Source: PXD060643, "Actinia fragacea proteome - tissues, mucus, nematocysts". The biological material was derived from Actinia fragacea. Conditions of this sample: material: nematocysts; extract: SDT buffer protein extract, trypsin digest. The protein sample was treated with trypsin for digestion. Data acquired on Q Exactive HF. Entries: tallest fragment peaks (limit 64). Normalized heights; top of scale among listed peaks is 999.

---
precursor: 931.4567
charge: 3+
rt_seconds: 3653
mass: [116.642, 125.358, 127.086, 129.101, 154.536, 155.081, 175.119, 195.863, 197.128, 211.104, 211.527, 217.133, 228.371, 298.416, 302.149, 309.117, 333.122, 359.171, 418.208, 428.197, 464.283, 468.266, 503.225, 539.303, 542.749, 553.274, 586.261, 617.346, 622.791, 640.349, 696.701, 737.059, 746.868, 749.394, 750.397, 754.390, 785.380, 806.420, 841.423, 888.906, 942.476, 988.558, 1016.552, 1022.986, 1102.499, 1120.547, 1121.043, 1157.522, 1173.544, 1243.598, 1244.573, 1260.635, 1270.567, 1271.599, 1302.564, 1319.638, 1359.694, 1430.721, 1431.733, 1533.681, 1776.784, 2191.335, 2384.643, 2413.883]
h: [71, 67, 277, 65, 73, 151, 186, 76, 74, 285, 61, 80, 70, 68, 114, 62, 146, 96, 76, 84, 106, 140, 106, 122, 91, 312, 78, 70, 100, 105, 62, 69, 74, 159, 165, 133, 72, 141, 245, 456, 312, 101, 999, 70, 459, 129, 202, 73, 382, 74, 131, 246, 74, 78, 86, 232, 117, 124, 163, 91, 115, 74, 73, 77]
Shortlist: {"GPPGPFPVGPIPFGGSSAAC(+57.02)TSNTAGHVR": "99%"}
PTMs: carbamidomethylation on C20
Formula: C123H186N36O37S
Calculated monoisotopic mass: 2791.3500 Da
Mass error: -0.6 ppm
Intensity explained: 66%
Backbone bonds with an ion: 15 of 28
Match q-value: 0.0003
Protein match: Ficolin-2-like (LOC116299610, A0A6P8IEA9)
Location: 80-108
Residues the ladder does not order: G1-P2, P3-F6, P7-V8, P10-I11, P12-S17, G26-V28
What each peak is: y1 175.12; y4 468.27; y5 539.30; y6 640.35; y7 754.39; y8 841.42; y9 942.48; y10 1102.50; y11 1173.54; y12 1244.57; y12 2+ 622.79; y18 1776.78; y18 2+ 888.91; y23 2+ 1120.55; y27 2+ 1319.64; b2 155.08; b6 553.27; b8 749.39; b9 806.42; b11 1016.55; y10-H2O 2+ 542.75; a2 127.09; a11 988.56; internal-PV 197.13; internal-GPF 302.15; internal-AC(+57.02)T 333.12; internal-PFGG 359.17; internal-PVGPI 464.28; y23 2+ iso1 1121.04